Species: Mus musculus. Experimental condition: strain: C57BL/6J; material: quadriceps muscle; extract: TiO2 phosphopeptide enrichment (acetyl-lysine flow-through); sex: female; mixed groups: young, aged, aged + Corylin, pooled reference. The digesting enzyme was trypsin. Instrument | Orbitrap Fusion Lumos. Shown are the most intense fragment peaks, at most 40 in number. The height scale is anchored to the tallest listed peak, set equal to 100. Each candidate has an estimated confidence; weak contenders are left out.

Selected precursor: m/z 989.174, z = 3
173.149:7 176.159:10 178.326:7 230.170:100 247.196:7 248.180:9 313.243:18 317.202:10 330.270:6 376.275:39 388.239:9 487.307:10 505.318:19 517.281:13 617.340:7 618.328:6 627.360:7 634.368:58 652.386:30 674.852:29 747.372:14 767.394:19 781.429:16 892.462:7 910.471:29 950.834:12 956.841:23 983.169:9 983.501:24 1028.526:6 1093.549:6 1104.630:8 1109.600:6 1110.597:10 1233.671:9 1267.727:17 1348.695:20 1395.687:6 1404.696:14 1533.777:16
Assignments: 230.170 [cleaved tag]; 376.275 [y1]; 652.386 [y3]; 983.501 [prec-NH3+++]; 505.318 [y2]; 747.372 [b5]; 517.281 [b3]; 317.202 [b1]; 487.307 [y2-H2O]; 983.169 [prec-H2O+++]; 388.239 [b2]; 1233.671 [b7]; 1104.630 [b6]; 627.360 [y6++]; 617.340 [b7++]; 618.328 [b4]
Peptide: [TMT6plex]-SAETEK[TMT6plex]EM[Oxidation]ANM[Oxidation]K[TMT6plex]EDFEK[TMT6plex], fairly confident, 90%
Monoisotopic mass: 2964.5232 Da
Explained intensity: 47%
Cleavages seen: 11 of 16
Protein: Myosin-4 (Myh4, Q5SX39)
Residues: 846-862
Species: Mus musculus
Measured neutral mass: 2964.500 Da